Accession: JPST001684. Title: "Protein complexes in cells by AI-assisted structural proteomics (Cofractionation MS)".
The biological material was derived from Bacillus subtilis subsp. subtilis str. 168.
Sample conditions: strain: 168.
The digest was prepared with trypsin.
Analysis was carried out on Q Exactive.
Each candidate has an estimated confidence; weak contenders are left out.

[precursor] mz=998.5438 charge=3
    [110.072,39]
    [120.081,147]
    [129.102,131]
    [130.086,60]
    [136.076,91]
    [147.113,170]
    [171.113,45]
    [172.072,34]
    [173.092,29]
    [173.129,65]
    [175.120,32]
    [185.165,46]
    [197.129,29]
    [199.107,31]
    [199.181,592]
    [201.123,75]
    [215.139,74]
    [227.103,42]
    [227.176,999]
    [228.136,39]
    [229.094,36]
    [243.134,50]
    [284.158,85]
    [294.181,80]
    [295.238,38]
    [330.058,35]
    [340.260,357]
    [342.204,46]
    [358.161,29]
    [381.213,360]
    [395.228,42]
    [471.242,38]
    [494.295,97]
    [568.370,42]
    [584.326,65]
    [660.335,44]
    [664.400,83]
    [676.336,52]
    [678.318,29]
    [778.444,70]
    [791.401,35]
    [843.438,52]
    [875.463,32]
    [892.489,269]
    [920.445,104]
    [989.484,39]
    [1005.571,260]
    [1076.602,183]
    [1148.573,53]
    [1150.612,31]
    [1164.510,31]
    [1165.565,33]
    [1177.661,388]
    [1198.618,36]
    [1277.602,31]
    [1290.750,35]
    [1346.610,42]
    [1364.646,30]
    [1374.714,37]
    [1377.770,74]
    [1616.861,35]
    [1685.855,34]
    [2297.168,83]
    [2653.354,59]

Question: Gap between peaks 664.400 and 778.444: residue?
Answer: That is a gap of 114.044, so it matches asparagine (N) (residue mass 114.043).

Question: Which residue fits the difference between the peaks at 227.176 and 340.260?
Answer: Observed 113.084, residue mass 113.084, matched to leucine or isoleucine (L/I).

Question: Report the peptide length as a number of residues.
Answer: A total of 27 residues.

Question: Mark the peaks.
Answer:
  147.11 y1 +K
  294.18 y2 +F
  381.21 y3 +S
  494.30 y4 +I
  664.40 y6 +GL
  778.44 y7 +N
  892.49 y8 +N
  1005.57 y9 +L
  1076.60 y10 +A
  1177.66 y11 +T
  1290.75 y12 +I
  1377.77 y13 +S
  227.18 b2 +IL
  340.26 b3 +I
  568.37 b5 +LD
  1374.71 b12
  1616.86 b14 +LE
  129.10 y1-H2O
  130.09 y1-NH3
  875.46 y8-NH3
  1685.86 b15-H2O
  843.44 b15-H2O^2
  199.18 a2
  171.11 internal-GL
  172.07 internal-NG
  173.09 internal-TA
  173.13 internal-SI-CO
  197.13 internal-IT-H2O
  199.11 internal-PT
  201.12 internal-SI
  215.14 internal-IT
  227.10 internal-EP
  228.14 internal-LN
  229.09 internal-NN
  243.13 internal-LE
  342.20 internal-ILD
  358.16 internal-LDE
  471.24 internal-ILDE
  678.32 internal-PTNHLD
  110.07 immonium H
  120.08 immonium F

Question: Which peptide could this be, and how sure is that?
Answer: ILILDEPTNHLDLESITALNNGLISFK 0.99

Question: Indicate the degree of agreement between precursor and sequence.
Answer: The calculated value is m/z 998.5446, and the resulting error is -0.8 ppm.

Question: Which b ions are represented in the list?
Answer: b2, b3, b5, b12 and b14.

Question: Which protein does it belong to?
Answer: Uncharacterized ABC transporter ATP-binding protein YkpA (ykpA, O31716), residues 460 to 486.

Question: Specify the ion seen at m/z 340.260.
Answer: For m/z 340.260, the assignment is b3: the first 3 residues (ILI), charge 1+.